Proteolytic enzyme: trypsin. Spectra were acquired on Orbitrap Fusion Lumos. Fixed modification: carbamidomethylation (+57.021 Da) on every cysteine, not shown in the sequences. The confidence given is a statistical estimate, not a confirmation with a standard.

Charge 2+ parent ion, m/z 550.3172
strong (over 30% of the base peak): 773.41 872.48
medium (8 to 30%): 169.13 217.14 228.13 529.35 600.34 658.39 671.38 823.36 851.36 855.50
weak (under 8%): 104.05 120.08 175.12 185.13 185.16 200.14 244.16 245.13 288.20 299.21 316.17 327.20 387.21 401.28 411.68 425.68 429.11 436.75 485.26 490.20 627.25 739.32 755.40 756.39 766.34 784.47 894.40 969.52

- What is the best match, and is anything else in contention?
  {"LMALAAGISPR": "99%"}

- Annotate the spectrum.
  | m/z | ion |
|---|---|
| 104.05 | imm. M |
| 175.12 | y1 |
| 217.14 | a2 |
| 245.13 | b2 |
| 316.17 | b3 |
| 327.20 | ALAA internal |
| 387.21 | MALA internal |
| 485.26 | y10-NH3²⁺ |
| 600.34 | y6 |
| 671.38 | y7 |
| 784.47 | y8 |
| 855.50 | y9 |
| 969.52 | y10-NH3 |

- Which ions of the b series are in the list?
  b2 and b3.

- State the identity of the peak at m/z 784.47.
  The ion observed at m/z 784.47 is y8. It represents the last 8 residues (LAAGISPR), charge 1+.